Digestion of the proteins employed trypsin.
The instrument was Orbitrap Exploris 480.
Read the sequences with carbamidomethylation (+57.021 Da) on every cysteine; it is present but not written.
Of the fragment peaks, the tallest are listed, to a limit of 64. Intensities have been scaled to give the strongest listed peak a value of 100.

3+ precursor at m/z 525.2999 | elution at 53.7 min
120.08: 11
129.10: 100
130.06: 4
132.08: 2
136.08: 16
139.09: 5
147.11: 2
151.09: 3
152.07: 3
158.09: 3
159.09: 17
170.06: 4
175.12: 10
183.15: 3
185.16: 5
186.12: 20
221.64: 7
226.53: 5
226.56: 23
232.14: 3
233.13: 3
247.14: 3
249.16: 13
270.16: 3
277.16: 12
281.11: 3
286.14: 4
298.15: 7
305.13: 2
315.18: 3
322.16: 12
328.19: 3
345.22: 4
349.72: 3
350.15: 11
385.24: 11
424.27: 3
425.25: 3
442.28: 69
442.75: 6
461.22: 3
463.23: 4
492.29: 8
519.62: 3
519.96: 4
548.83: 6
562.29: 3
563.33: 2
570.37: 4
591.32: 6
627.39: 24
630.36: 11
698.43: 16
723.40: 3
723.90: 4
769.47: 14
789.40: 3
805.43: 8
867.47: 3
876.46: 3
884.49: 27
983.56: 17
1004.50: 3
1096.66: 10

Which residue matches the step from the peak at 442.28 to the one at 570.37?
A residue mass of 128.09, that of lysine (K), matches the observed gap of 128.09.

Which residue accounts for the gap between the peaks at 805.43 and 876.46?
That is a gap of 71.03, so it matches alanine (A) (residue mass 71.04).

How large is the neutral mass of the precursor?
Subtract 1.00728 from the m/z and multiply the result by 3: 1572.878 Da.

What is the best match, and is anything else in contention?
KWYLVDAAGKPLGR
P(correct): 0.99

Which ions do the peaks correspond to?
136.08 immonium Y | 158.09 b2^2 | 159.09 immonium W | 175.12 y1 | 186.12 int. GK | 221.64 y4^2 | 232.14 y2 | 249.16 int. YL-28 | 277.16 int. YL | 286.14 int. VDA | 298.15 b2-17 | 315.18 b2 | 322.16 int. WY-28 | 345.22 y3 | 349.72 y7^2 | 350.15 int. WY | 385.24 y8^2 | 424.27 y4-18 | 425.25 y4-17 | 442.28 y4 | 442.75 y9^2 | 461.22 b3-17 | 463.23 int. WYL | 492.29 y10^2 | 519.62 parent-17^3 | 548.83 y11^2 | 570.37 y5 | 591.32 b4 | 627.39 y6 | 630.36 y12^2 | 698.43 y7 | 723.40 y13^2 | 723.90 y13^2 13C | 769.47 y8 | 805.43 b6 | 867.47 y9-17 | 876.46 b7 | 884.49 y9 | 983.56 y10

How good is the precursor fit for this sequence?
Against the calculated m/z of 525.2998, the error is +0.1 ppm.

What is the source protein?
Large ribosomal subunit protein uL13 (rplM, H9U9R4), residues 19 to 32.

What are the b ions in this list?
b2, b4, b6 and b7.

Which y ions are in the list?
y1, y2, y3, y4, y5, y6, y7, y8, y9, y10, y11, y12 and y13.